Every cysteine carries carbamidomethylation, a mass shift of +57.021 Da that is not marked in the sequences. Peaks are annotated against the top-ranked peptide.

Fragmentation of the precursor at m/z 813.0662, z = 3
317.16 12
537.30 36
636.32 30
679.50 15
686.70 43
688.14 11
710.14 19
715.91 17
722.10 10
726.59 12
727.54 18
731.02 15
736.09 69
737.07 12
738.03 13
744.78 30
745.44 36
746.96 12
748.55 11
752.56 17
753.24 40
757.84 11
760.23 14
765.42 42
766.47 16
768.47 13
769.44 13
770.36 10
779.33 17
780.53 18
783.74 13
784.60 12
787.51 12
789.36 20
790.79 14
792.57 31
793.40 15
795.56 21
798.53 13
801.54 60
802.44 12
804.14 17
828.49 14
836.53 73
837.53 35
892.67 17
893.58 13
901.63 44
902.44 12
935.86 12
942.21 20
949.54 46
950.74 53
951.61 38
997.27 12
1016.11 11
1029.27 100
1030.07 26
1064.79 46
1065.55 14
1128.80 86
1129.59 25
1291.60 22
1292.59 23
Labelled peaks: 537.30 is y4, 636.32 is y5, 679.50 is b12-H2O(2+), 686.70 is b18(3+), 736.09 is b13-H2O(2+), 738.03 is y13-H2O(2+), 744.78 is b13(2+), 746.96 is y13(2+), 765.42 is y6, 766.47 is y6 iso1, 792.57 is b14-H2O(2+), 801.54 is b14(2+), 836.53 is y7, 837.53 is y7 iso1, 892.67 is b16-H2O(2+), 901.63 is b16(2+), 942.21 is b17-H2O(2+), 949.54 is y8, 950.74 is b17(2+), 1029.27 is b18(2+), 1064.79 is b19(2+), 1128.80 is b20(2+)
Best match: SMDNNRNLDLDSIIAEVRAQY
Confidence: 0.99
PTMs: none
Theoretical neutral mass: 2436.1703 Da
Mass error: +2.6 ppm
Bond coverage: 9 of 20
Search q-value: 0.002
Precursor neutral mass: 2436.177 Da
Residues the ladder does not order: S1-L8, D9-I13

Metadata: Origin (species): Homo sapiens. Recorded for this sample: method: Orbitrap Fusion Lumos, chymotrypsin digest, CID. Proteins were subjected to digestion with chymotrypsin. Fragmentation technique: CID. The fragment scans are low resolution (about ±0.5 m/z).